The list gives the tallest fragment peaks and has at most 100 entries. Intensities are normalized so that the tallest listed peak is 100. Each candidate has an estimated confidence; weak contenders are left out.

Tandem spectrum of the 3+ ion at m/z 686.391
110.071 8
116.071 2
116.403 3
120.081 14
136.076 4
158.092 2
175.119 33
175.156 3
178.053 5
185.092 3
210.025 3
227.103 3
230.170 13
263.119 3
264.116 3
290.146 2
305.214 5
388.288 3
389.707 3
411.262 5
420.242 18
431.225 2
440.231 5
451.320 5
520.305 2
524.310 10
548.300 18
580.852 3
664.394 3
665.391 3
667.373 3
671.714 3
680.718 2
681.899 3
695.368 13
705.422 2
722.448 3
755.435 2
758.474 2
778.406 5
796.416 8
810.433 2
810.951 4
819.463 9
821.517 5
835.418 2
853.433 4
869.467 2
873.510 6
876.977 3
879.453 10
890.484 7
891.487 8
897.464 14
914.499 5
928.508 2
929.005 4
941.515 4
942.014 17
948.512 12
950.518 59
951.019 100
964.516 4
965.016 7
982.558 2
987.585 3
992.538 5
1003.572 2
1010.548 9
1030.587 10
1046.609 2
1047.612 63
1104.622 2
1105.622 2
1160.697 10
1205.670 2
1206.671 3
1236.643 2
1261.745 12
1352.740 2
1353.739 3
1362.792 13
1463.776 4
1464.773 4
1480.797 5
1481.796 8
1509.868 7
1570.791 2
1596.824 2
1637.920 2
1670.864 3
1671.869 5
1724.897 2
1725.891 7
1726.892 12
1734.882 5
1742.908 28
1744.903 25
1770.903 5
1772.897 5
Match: (tmtpro)-DQFTTLPEVK(tmtpro)DR - 99%
Formula: C79[13C]14H151N19[15N]4O28 | Calculated mass: 2056.1450 Da | Explained intensity: 42% | Bonds covered: 10 of 11 | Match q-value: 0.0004 | Protein: Uricase (Uox, P25688) | Protein positions: 176-187 | Protein's organism: Mus musculus
Ion assignments: 120.081 (F immonium), 158.092 (y1-NH3), 175.119 (y1), 227.103 (int(PE)), 290.146 (y2), 305.214 (intact tag), 411.262 (y4++), 420.242 (b1), 520.305 (a2), 524.310 (y6++), 548.300 (b2), 580.852 (y7++), 667.373 (a3), 680.718 (prec-NH3+++), 681.899 (y9++), 695.368 (b3), 705.422 (y3-NH3), 722.448 (y3), 755.435 (y10++), 758.474 (int(PEVK(tmtpro))), 778.406 (b4-H2O), 796.416 (b4), 810.951 (y11-NH3++), 819.463 (y11++), 821.517 (y4), 869.467 (a5), 879.453 (b5-H2O), 897.464 (b5), 982.558 (a6), 992.538 (b6-H2O), 1010.548 (b6), 1030.587 (y6-NH3), 1047.612 (y6), 1160.697 (y7), 1236.643 (b8), 1261.745 (y8), 1362.792 (y9), 1509.868 (y10), 1637.920 (y11)

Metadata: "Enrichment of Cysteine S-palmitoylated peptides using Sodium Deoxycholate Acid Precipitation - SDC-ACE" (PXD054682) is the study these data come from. The study's record names Acyrthosiphon pisum and Mus musculus. The peptides come from proteins digested with trypsin. Fragmentation technique: HCD.